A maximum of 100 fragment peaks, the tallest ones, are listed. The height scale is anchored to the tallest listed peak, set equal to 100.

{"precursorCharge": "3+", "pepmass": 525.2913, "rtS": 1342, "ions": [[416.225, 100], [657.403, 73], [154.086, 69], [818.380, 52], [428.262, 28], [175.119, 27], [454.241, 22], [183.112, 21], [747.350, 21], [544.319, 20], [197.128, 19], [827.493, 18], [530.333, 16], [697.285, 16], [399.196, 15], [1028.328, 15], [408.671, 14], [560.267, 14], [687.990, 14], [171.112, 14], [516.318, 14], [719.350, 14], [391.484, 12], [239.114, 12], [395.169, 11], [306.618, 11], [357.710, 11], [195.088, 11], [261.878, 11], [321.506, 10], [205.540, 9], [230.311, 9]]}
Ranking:
1. NRGQYQAVLKPGSR, probability 90%
Mods: none
Precursor error: +2.3 ppm
Matched intensity: 45%
Bond coverage: 6 of 13
Taxon: Salmo salar
Measured neutral mass: 1572.852 Da
Stretches of unproven order: N1-Q6, P11-S13
Fragment ions: 175.119 is y1 +R | 416.225 is y4 +PGS | 544.319 is y5 +K | 657.403 is y6 +L | 747.350 is b6 | 818.380 is b7 +A | 399.196 is y4-NH3 | 171.112 is int. AV

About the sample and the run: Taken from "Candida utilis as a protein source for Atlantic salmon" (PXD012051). The biological source of the sample is Salmo salar. Conditions of this sample: material: blood plasma. Digested with trypsin. The measurements were made on Q Exactive.